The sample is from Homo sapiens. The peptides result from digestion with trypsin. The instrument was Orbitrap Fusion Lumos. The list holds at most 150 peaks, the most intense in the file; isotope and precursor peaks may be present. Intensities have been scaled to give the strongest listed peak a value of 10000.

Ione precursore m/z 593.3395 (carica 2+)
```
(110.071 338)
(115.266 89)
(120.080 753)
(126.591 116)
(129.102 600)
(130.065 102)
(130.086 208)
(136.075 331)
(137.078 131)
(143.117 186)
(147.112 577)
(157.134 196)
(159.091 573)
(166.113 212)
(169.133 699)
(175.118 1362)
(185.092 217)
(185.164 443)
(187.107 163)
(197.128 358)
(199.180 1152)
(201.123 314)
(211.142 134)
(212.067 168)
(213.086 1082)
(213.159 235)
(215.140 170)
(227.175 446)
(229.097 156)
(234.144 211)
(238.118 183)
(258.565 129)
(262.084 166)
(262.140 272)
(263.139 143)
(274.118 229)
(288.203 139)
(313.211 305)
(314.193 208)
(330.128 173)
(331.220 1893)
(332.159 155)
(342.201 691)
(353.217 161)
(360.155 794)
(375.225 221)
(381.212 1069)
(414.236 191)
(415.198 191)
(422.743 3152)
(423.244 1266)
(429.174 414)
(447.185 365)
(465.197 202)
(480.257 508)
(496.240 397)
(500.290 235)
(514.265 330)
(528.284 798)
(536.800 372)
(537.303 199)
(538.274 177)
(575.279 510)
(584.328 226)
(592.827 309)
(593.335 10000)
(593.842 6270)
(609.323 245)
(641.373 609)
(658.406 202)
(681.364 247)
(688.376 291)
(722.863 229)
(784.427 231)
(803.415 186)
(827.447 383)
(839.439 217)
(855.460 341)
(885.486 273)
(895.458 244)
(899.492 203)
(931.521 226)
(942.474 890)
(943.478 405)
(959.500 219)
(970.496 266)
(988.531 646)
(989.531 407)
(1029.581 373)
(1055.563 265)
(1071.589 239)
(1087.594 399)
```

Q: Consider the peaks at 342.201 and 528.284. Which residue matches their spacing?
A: Delta = 186.083; match: tryptophan (W) (residue mass 186.079).

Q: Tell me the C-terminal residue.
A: The residue is arginine (R).

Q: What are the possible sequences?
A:
1. LLDWLVDRR	0.99

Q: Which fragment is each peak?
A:
  159.09 imm. W
  175.12 y1
  185.16 int. LV-CO
  199.18 a2
  213.16 int. LV
  227.18 b2
  313.21 y2-H2O
  314.19 y2-NH3
  331.22 y2
  342.20 b3
  414.24 y6-NH3++
  415.20 int. LDW
  422.74 y6++
  423.24 y6++ iso1
  480.26 y7++
  500.29 a4
  514.27 int. DWLV
  528.28 b4
  536.80 y8++
  537.30 y8++ iso1
  584.33 parent-H2O++
  641.37 b5
  658.41 y5
  827.45 y6-NH3
  855.46 b7
  942.47 y7-NH3
  943.48 y7-NH3 iso1
  959.50 y7
  1055.56 y8-NH3

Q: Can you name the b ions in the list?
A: b2, b3, b4, b5 and b7.

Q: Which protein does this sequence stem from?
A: CDK5 regulatory subunit-associated protein 3 (CDK5RAP3, Q96JB5), residues 16 to 24.

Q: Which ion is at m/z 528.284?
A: That peak, m/z 528.284, is b4: the first 4 residues (LLDW), charge 1+.

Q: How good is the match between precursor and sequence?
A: The error is -1.8 ppm, given a calculated m/z of 593.3406.